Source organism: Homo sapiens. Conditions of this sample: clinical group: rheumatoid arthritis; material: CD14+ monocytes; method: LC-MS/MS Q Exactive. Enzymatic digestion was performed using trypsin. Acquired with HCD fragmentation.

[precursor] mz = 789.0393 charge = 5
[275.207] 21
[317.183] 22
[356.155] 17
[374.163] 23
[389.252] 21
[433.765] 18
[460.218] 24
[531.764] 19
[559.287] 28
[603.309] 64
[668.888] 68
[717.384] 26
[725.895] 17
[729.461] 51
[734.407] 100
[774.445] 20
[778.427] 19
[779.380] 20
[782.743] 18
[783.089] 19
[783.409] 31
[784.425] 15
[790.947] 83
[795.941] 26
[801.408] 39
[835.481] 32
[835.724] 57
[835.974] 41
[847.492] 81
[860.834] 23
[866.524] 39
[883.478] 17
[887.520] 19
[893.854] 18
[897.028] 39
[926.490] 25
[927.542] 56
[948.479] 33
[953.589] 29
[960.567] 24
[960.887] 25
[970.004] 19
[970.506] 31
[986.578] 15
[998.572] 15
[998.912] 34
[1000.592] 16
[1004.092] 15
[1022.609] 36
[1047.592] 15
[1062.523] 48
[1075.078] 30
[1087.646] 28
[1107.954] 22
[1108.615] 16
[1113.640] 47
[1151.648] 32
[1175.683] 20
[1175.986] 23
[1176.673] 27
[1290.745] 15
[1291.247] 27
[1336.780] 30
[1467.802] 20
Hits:
* TKSTGGAPTFNVTVTKTDKTLVLLMGKEGVHGGLINKK: 0.99
Modified residues: none | Chemical formula: C174H298N48O53S | Calculated mass: 3940.1820 Da | Error: -5.5 ppm | Bonds covered: 21 of 37 | Source protein: Profilin-1 (PFN1, P07737) | Neutral mass: 3940.160 Da | Residues whose order the peaks leave open: T1-S3, T4-A7, P8-T9, T15-K16, T17-K19, T20-L21, G26-K27, G29-V30, G32-I35
Peak annotations:
[275.207] 21 "y2"
[317.183] 22 "b3"
[356.155] 17 "none"
[374.163] 23 "none"
[389.252] 21 "y3"
[433.765] 18 "y8^2"
[460.218] 24 "internal-PTFN"
[531.764] 19 "b11^2"
[559.287] 28 "internal-PTFNV"
[603.309] 64 "b7"
[668.888] 68 "y13^2"
[717.384] 26 "none"
[725.895] 17 "y14-NH3^2"
[729.461] 51 "y7"
[734.407] 100 "y14^2"
[774.445] 20 "none"
[778.427] 19 "none"
[779.380] 20 "none"
[782.743] 18 "none"
[783.089] 19 "none"
[783.409] 31 "b9-H2O"
[784.425] 15 "none"
[790.947] 83 "y15^2"
[795.941] 26 "b16^2"
[801.408] 39 "b9"
[835.481] 32 "none"
[835.724] 57 "none"
[835.974] 41 "none"
[847.492] 81 "y16^2"
[860.834] 23 "y24^3"
[866.524] 39 "y8"
[883.478] 17 "none"
[887.520] 19 "none"
[893.854] 18 "y25^3"
[897.028] 39 "y17^2"
[926.490] 25 "none"
[927.542] 56 "y26^3"
[948.479] 33 "b10"
[953.589] 29 "none"
[960.567] 24 "y27^3"
[960.887] 25 "none"
[970.004] 19 "none"
[970.506] 31 "none"
[986.578] 15 "none"
[998.572] 15 "y28^3"
[998.912] 34 "y28^3 13C"
[1000.592] 16 "none"
[1004.092] 15 "y19^2"
[1022.609] 36 "y10"
[1047.592] 15 "y29^3"
[1062.523] 48 "b11"
[1075.078] 30 "b21^2"
[1087.646] 28 "none"
[1107.954] 22 "none"
[1108.615] 16 "none"
[1113.640] 47 "y31^3"
[1151.648] 32 "y11"
[1175.683] 20 "none"
[1175.986] 23 "none"
[1176.673] 27 "none"
[1290.745] 15 "y24^2"
[1291.247] 27 "y24^2 13C"
[1336.780] 30 "y13"
[1467.802] 20 "y14"